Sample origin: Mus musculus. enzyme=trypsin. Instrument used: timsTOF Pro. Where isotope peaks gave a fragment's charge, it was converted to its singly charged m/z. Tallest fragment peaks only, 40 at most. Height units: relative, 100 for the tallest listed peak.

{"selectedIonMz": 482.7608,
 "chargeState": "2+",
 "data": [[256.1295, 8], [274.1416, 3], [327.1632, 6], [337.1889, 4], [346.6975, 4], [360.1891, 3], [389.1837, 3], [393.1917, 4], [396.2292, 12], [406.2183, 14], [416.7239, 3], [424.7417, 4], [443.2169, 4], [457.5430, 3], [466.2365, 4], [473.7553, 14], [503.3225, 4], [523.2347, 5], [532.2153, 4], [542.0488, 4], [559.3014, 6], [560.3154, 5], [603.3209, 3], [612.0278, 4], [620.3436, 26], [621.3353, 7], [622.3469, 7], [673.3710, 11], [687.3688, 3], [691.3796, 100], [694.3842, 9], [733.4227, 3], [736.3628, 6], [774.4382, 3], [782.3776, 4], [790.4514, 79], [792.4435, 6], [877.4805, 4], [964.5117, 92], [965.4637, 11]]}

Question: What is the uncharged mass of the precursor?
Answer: The expression (m/z − 1.00728) × 2 evaluates to 963.507 Da.

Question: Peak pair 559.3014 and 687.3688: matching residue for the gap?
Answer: They sit 128.0674 apart, and that matches glutamine (Q) (residue mass 128.0586).

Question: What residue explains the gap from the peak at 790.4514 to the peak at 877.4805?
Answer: The gap is 87.0291, which matches serine (S), residue mass 87.0320.

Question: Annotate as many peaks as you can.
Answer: [(691.3796, "y5"), (964.5117, "precursor"), (790.4514, "y6"), (620.3436, "y4"), (406.2183, "y3"), (473.7553, "precursor-H2O++"), (256.1295, "b3-H2O"), (559.3014, "b5"), (327.1632, "b4-H2O"), (877.4805, "y7"), (274.1416, "b3"), (389.1837, "y3-NH3"), (603.3209, "y4-NH3"), (687.3688, "b6")]

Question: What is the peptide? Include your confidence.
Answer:
* SSVAK[hydroxyisobutyryl]QMK, probable

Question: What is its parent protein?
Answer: ATP synthase F(1) complex subunit gamma, mitochondrial (Atp5f1c, Q91VR2), residues 108 to 115.

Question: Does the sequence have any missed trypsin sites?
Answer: Missed sites: 0.

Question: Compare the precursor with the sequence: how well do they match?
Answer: Error in ppm: +1.2 (calculated m/z 482.7602).